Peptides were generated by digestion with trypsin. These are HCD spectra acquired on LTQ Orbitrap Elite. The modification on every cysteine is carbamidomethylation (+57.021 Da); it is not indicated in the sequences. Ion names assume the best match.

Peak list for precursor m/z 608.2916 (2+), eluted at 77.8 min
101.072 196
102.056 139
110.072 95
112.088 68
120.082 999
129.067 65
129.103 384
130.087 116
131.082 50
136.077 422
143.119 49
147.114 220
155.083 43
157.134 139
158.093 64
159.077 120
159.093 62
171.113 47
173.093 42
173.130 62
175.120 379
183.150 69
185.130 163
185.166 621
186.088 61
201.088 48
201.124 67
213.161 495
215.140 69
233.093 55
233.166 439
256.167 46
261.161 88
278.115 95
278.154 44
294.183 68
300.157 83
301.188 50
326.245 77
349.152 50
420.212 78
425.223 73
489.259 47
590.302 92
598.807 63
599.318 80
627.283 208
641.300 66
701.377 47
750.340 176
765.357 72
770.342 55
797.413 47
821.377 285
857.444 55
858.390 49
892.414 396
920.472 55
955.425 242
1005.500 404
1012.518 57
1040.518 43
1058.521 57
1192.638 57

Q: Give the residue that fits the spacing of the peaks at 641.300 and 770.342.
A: Spacing 129.042 -> glutamate (E), residue mass 129.043.

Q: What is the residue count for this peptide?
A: Number of residues: 10.

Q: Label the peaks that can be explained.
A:
147.114	y1
278.154	y2
425.223	y3
641.300	y5
770.342	y6
955.425	y8
261.161	b2
129.103	y1-H2O
130.087	y1-NH3
233.166	a2
101.072	immonium Q
102.056	immonium E
120.082	immonium F

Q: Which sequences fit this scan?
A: FLGQESEFMK (0.99)

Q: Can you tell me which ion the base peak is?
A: Identity of m/z 120.082: immonium F - the immonium ion of phenylalanine.